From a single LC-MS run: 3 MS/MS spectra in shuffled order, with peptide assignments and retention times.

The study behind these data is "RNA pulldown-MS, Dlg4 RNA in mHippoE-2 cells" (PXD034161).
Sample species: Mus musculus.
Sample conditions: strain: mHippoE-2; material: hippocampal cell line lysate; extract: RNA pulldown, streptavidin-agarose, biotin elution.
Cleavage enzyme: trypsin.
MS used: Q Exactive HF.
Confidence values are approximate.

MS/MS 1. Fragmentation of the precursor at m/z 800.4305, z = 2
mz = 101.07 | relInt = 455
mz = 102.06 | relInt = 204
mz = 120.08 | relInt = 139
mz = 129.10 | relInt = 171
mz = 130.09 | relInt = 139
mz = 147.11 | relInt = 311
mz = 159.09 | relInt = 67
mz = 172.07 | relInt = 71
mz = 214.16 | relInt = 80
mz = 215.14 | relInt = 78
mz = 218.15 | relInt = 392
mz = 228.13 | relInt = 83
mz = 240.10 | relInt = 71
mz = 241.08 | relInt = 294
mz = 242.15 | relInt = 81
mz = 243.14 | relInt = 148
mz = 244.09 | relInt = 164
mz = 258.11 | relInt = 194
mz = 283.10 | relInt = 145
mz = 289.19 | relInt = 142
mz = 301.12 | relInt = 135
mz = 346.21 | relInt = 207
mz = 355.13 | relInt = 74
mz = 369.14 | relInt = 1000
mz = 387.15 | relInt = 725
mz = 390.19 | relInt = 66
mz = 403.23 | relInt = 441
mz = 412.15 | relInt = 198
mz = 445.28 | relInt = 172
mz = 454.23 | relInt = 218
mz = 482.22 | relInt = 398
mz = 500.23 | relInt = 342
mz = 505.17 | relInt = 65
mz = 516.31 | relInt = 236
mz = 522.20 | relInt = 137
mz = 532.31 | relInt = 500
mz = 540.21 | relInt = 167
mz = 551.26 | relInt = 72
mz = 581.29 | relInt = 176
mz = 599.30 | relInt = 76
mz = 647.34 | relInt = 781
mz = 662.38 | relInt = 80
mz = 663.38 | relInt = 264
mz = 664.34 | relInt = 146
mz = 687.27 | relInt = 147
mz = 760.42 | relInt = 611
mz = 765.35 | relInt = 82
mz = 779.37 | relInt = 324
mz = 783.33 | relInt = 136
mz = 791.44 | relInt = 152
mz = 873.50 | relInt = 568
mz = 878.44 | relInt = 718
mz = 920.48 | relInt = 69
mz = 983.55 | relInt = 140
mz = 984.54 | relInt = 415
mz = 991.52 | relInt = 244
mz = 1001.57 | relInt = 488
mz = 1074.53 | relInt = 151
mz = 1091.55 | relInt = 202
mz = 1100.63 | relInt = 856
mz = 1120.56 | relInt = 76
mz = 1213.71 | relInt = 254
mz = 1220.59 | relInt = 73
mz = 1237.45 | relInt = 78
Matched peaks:
147.11 → y1
218.15 → y2
346.21 → y3
445.28 → y4
532.31 → y5
647.34 → y6
760.42 → y7
873.50 → y8
1001.57 → y9
1100.63 → y10
1213.71 → y11
387.15 → b3
500.23 → b4
599.30 → b5
129.10 → y1-H2O
130.09 → y1-NH3
983.55 → y9-H2O
984.54 → y9-NH3
662.38 → y12-H2O(2+)
241.08 → b2-H2O
369.14 → b3-H2O
482.22 → b4-H2O
581.29 → b5-H2O
102.06 → a1
214.16 → QI-CO internal
228.13 → VQ internal
240.10 → EQ-H2O internal
242.15 → QI internal
258.11 → EQ internal
101.07 → immonium Q
Top hit: EEQIVQLLN(+0.98)SVQAK (secure)
Retention time: 67.8 min

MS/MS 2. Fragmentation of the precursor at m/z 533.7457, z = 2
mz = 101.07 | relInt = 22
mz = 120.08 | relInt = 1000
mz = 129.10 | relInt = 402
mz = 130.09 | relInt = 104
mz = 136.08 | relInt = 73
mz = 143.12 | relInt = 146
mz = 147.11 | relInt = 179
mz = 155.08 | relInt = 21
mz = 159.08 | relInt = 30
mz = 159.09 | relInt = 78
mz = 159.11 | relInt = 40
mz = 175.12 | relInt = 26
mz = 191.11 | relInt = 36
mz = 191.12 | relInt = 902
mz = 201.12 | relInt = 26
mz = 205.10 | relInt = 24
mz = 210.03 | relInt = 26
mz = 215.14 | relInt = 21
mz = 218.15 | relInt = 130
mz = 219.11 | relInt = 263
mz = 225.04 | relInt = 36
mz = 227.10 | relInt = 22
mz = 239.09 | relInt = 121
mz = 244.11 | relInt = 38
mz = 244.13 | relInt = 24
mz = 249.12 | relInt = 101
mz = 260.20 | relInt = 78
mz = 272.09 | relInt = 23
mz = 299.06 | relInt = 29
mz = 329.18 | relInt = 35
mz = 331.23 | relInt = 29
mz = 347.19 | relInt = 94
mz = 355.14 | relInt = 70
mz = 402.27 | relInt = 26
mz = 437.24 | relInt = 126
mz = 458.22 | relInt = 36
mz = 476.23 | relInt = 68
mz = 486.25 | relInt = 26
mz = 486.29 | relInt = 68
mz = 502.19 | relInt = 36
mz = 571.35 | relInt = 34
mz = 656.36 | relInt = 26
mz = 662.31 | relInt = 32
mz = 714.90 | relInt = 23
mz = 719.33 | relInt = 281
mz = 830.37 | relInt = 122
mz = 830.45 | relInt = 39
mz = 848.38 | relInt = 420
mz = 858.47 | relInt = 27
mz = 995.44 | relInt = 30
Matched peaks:
147.11 → y1
218.15 → y2
347.19 → y3
476.23 → y4
662.31 → y5
719.33 → y6
848.38 → y7
219.11 → b2
129.10 → y1-H2O
130.09 → y1-NH3
201.12 → y2-NH3
329.18 → y3-H2O
458.22 → y4-H2O
830.37 → y7-H2O
191.12 → a2
244.11 → GW internal
502.19 → EGWE internal
120.08 → immonium F
159.09 → immonium W
Top hit: AFEGWEEAK (secure)
Retention time: 50.4 min

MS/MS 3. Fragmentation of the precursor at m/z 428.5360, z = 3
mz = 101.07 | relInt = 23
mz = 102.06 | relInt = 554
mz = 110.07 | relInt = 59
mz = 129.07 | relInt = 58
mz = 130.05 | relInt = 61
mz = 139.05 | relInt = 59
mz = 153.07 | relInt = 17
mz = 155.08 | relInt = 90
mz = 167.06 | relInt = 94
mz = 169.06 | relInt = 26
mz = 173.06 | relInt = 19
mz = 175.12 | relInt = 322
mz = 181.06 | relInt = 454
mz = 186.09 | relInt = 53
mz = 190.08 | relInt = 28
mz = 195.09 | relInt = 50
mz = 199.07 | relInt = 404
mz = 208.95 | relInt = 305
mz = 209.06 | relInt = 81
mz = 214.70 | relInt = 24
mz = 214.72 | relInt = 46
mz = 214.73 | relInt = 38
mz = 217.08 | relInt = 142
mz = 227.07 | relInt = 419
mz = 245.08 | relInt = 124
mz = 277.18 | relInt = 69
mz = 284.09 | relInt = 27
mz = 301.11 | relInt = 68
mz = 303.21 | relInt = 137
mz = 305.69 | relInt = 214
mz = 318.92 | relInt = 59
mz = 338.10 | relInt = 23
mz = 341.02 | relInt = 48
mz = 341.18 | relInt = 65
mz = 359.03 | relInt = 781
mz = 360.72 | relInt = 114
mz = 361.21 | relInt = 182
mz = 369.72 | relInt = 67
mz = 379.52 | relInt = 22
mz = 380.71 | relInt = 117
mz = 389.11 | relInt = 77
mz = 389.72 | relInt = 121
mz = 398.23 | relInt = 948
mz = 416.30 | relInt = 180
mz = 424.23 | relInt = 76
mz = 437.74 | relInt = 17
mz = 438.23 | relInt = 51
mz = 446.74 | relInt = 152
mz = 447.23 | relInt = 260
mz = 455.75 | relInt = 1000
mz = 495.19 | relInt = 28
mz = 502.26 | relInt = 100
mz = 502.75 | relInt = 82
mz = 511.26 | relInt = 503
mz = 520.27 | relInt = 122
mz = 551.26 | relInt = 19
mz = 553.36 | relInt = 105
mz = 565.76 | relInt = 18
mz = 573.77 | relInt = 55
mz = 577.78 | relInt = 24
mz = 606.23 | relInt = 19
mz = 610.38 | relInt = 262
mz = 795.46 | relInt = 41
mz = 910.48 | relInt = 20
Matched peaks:
175.12 → y1
303.21 → y2
416.30 → y3
553.36 → y4
277.18 → y4(2+)
610.38 → y5
305.69 → y5(2+)
369.72 → y6(2+)
795.46 → y7
398.23 → y7(2+)
910.48 → y8
455.75 → y8(2+)
520.27 → y9(2+)
577.78 → y10(2+)
245.08 → b2
361.21 → y6-NH3(2+)
389.72 → y7-NH3(2+)
447.23 → y8-NH3(2+)
511.26 → y9-H2O(2+)
227.07 → b2-H2O
102.06 → a1
217.08 → a2
173.06 → N(+0.98)G internal
186.09 → GQ internal
195.09 → GH internal
301.11 → N(+0.98)GQ internal
101.07 → immonium Q
110.07 → immonium H
Top hit: EDEN(+0.98)GQGHLKR (secure)
Retention time: 25.5 min